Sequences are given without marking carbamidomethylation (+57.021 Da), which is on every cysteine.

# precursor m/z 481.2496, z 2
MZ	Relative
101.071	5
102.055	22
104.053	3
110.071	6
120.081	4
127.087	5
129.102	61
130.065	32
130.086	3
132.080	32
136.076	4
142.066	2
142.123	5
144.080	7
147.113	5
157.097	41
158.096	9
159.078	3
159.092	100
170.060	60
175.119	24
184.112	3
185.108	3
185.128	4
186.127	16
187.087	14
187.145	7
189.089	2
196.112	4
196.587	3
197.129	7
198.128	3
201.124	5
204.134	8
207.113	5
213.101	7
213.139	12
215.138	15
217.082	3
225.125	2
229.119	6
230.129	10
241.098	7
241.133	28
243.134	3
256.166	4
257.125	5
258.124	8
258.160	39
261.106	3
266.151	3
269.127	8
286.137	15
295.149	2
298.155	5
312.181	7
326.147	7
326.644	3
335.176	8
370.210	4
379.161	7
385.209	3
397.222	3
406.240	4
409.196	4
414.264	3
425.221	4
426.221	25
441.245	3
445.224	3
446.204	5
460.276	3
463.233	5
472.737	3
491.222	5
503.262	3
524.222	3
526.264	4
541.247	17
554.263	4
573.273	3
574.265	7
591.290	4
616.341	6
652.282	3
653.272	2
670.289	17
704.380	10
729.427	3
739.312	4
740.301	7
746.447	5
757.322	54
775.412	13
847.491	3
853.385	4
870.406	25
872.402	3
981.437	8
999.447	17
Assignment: WALQQMGK, secure, 99%
Elemental formula: C43H68N12O11S
Intensity explained: 25%
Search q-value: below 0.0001
Taxon: Cupriavidus metallidurans
Observed mass: 960.485 Da
Ions assigned: imm. W (159.092) | y(1)-H2O (129.102) | y(7) (775.412) | y(6) (704.380) | a(2) (230.129) | y(2) (204.134) | y(3) (335.176) | b(2) (258.124) | y(5)-NH3 (574.265) | y(4)-NH3 (446.204) | y(1) (147.113) | y(4) (463.233) | imm. Q (101.071) | y(5) (591.290) | y(1)-NH3 (130.086) | prec-NH3^2 (472.737) | y(4)-H2O (445.224) | imm. M (104.053)
Likely interfering peptide: WVGVELSEDNHR/3 at m/z 480.90, with y(1) (175.119) | y(3) (426.221) | y(4) (541.247) | y(5) (670.289) | y(6) (757.322) | y(7) (870.406) | y(8) (999.447)

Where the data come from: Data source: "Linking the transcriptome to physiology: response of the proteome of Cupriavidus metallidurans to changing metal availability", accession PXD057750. Species of origin: Cupriavidus metallidurans CH34. Recorded for this sample: medium: Tris-buffered mineral salt medium with sodium gluconate. The protease used was trypsin. Acquired on Orbitrap Exploris 480 with HCD.